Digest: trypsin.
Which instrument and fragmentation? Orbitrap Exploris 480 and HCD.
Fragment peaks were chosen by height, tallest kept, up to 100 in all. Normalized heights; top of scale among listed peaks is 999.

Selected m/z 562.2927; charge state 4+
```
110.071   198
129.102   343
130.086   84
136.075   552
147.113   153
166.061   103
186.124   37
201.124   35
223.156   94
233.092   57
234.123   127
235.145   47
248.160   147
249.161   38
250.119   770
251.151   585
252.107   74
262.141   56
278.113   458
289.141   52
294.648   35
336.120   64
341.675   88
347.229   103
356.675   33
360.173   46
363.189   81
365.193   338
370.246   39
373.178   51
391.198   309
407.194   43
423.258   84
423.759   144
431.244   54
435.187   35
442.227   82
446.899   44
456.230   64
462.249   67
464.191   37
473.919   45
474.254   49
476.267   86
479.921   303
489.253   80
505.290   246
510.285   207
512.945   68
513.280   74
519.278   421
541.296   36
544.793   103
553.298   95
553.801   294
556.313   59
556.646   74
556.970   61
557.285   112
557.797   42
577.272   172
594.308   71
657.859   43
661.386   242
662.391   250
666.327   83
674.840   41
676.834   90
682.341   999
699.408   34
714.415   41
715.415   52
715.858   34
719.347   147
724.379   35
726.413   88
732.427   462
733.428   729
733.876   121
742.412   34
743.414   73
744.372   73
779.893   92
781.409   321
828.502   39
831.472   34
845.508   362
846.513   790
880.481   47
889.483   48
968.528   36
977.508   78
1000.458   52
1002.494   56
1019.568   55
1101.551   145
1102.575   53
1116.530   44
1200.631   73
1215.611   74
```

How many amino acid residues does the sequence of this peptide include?
Its length is 20 residues.

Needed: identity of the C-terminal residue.
Lysine, written K.

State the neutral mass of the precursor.
2245.142 Da, the result of (m/z minus 1.00728) times 4.

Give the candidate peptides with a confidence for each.
LHNPDYGKKPSEVVYGDVTK, 0.99

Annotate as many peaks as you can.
{"110.071": "H immonium", "129.102": "y1-H2O", "130.086": "y1-NH3", "136.075": "Y immonium", "147.113": "y1", "223.156": "a2", "248.160": "y2", "251.151": "b2", "289.141": "b5++", "336.120": "DYG internal", "341.675": "y6++", "347.229": "y3", "365.193": "b3", "435.187": "VYGD internal", "442.227": "KPSE internal", "456.230": "b12+++", "462.249": "b4", "464.191": "HNPD internal", "489.253": "b13+++", "519.278": "y5", "577.272": "b5", "674.840": "b12-H2O++", "682.341": "y6", "781.409": "y7", "880.481": "y8"}
Apparently also in the isolation window: NYLAGKLTDK (2+), giving y2 262.141, b2 278.113, y3 363.189, b3 391.198, y6 661.386, y7 732.427, y8 845.508